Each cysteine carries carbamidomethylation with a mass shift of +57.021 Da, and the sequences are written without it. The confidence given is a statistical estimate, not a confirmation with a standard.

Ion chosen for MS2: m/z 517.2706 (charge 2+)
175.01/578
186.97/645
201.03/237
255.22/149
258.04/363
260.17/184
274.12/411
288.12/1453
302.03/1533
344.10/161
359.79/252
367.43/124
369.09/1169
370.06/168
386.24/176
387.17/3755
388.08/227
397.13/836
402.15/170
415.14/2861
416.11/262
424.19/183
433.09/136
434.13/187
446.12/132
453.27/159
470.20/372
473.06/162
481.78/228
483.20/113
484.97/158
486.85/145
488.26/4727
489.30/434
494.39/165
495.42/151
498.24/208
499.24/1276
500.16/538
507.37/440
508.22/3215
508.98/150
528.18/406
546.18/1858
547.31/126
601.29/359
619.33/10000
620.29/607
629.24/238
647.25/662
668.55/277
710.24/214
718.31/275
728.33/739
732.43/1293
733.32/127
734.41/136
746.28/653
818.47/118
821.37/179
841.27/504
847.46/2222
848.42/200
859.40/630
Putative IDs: {"ADDIMTVIR": "99%"}
Calculated mass: 1032.5274 Da
Backbone bonds with an ion: 8 of 8
Organism: Thermaerobacillus caldiproteolyticus
Neutral mass: 1032.527 Da
Fragment matches:
- y1+, 175.01
- b2+, 186.97
- a3+, 274.12
- y2+, 288.12
- b3+, 302.03
- y3-H2O+, 369.09
- y3-H2O+ isotope, 370.06
- y3+, 387.17
- y3+ isotope, 388.08
- b4-H2O+, 397.13
- b4+, 415.14
- b4+ isotope, 416.11
- y4-H2O+, 470.20
- y8++, 481.78
- y4+, 488.26
- y4+ isotope, 489.30
- precursor-H2O++, 508.22
- b5-H2O+, 528.18
- b5+, 546.18
- b5+ isotope, 547.31
- y5-H2O+, 601.29
- y5+, 619.33
- y5+ isotope, 620.29
- b6-H2O+, 629.24
- b6+, 647.25
- a7+, 718.31
- b7-H2O+, 728.33
- y6+, 732.43
- y6+ isotope, 733.32
- b7+, 746.28
- b8-H2O+, 841.27
- y7+, 847.46
- y7+ isotope, 848.42
- b8+, 859.40

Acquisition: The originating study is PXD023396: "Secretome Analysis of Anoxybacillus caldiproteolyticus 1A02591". The origin of the sample is Thermaerobacillus caldiproteolyticus. Recorded for this sample: strain: 1A02591; material: culture supernatant (secretome); medium: casein medium (0.3% casein, 0.2% yeast extract, artificial seawater, pH 7.5); time: 12 h growth at 55°C; extract: TCA/acetone precipitated proteins, trypsin digest; genome: JAEILW000000000. Digested with trypsin. Instrument: LTQ Orbitrap Elite, CID. Fragment tolerance: 0.5 m/z.